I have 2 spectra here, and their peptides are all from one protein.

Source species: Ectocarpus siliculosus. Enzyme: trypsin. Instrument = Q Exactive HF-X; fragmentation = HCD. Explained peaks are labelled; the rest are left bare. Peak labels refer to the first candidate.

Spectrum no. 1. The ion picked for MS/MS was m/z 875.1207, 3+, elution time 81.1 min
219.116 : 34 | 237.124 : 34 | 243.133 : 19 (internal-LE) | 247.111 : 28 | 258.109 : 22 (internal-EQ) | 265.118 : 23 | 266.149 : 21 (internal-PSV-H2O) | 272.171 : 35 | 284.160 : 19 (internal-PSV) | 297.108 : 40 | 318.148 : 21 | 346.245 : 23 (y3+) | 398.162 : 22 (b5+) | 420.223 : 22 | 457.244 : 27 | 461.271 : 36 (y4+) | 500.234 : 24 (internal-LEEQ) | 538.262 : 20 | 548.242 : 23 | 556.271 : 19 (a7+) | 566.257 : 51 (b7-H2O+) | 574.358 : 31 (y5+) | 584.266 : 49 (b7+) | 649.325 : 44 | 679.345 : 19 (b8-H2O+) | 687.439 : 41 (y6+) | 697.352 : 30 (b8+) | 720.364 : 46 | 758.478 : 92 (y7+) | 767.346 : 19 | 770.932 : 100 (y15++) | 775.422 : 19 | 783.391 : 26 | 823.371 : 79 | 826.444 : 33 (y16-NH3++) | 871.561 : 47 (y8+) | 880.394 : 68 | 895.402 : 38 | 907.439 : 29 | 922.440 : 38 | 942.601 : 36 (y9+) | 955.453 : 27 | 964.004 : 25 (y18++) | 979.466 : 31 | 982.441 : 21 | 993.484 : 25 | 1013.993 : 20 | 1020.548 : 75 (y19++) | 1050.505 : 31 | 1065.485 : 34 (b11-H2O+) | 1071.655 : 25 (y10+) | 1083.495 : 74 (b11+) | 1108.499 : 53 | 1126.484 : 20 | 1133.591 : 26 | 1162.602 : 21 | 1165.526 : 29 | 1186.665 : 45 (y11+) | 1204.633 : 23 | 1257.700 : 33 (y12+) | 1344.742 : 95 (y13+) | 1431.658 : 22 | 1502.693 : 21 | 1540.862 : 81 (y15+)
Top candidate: AGDGPSVLEEQPVSADEAIALIDKAK
Estimated confidence: almost certain

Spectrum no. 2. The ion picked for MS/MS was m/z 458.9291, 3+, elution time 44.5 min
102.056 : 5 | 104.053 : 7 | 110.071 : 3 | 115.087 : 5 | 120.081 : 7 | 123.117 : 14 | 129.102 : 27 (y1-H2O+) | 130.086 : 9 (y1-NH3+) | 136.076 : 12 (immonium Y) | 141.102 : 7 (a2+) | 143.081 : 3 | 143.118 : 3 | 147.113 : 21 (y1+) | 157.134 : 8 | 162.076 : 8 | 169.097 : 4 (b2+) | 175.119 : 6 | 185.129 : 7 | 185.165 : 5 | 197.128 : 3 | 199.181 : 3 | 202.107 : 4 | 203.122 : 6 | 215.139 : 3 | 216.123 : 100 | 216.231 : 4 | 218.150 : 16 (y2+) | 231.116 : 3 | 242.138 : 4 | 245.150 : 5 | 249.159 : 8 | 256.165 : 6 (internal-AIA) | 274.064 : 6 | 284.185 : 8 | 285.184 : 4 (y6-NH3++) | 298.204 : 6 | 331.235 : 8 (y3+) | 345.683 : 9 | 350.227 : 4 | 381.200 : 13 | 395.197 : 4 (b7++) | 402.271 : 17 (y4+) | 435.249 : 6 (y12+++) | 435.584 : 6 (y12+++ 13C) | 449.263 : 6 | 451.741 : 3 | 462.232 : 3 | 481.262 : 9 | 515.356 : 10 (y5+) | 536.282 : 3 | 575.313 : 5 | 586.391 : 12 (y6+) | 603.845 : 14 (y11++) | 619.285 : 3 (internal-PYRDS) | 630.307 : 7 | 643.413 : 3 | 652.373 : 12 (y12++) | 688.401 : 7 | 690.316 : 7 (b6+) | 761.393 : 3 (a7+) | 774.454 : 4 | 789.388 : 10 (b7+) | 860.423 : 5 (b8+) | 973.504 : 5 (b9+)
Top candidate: APYRDSVAIALAK
Estimated confidence: almost certain

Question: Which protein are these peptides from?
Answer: Uncharacterized protein (Esi_0231_0015, D7FSC2).

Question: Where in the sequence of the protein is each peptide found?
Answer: AGDGPSVLEEQPVSADEAIALIDKAK (2-27), APYRDSVAIALAK (206-218).

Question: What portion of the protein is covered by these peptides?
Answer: 6%, that is 39 of 693 residues.